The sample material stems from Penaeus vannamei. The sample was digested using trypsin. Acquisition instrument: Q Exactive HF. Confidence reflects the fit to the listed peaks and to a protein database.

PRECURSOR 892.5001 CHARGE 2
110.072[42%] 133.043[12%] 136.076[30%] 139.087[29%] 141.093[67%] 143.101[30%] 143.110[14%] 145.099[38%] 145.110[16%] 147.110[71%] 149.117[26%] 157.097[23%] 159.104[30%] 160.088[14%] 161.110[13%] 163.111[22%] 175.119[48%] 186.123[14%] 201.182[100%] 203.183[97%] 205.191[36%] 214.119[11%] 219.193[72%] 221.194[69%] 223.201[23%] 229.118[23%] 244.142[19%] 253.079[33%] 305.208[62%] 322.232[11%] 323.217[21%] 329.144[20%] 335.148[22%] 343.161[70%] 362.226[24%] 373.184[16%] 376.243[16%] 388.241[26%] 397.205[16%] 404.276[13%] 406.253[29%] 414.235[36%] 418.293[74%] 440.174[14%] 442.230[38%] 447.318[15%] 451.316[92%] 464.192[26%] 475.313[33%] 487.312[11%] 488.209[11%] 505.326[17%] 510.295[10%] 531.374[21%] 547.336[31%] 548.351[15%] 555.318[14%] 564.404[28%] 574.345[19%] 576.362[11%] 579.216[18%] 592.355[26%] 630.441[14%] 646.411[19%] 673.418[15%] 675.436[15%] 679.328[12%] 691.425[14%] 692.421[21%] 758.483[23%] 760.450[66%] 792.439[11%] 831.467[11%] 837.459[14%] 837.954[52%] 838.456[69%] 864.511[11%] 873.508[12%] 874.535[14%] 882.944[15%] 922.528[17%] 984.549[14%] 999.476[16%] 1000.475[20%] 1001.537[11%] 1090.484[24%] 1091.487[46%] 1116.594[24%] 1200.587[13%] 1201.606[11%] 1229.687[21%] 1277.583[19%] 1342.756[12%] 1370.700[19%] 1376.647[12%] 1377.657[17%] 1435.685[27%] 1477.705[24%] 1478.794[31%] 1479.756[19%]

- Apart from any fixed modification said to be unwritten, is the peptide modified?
  Yes. Reportable: an iTRAQ 8-plex tag on K13.

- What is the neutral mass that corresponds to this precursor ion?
  By the relation M = (m/z − 1.00728) × 2, M is 1782.986 Da.

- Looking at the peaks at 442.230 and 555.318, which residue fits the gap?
  The step is 113.088; leucine or isoleucine (L/I) has residue mass 113.084 and matches it.

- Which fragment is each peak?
  451.32 = y1 +K[iTRAQ8plex] | 564.40 = y2 +I | 758.48 = y4 +GH | 873.51 = y5 +D | 1116.59 = y7 +DQ | 1229.69 = y8 +L | 1342.76 = y9 +L | 229.12 = b2 +LD | 343.16 = b3 +N | 442.23 = b4 +V | 555.32 = b5 +L | 984.55 = y6-NH3 | 414.24 = a4 | 110.07 = Imm-H

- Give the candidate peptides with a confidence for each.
  1. LDNVLLDQDGHIK[iTRAQ8plex] | 99%

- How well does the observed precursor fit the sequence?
  Computed m/z 892.4964, giving +4.1 ppm error.

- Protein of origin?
  Protein kinase C (PKC-B, A0A3Q8S2G7), residues 471 to 483; the same sequence is also encoded elsewhere (other genes: 2).

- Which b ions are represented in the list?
  b2, b3, b4 and b5.

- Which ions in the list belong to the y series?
  y1, y2, y4, y5, y7, y8 and y9.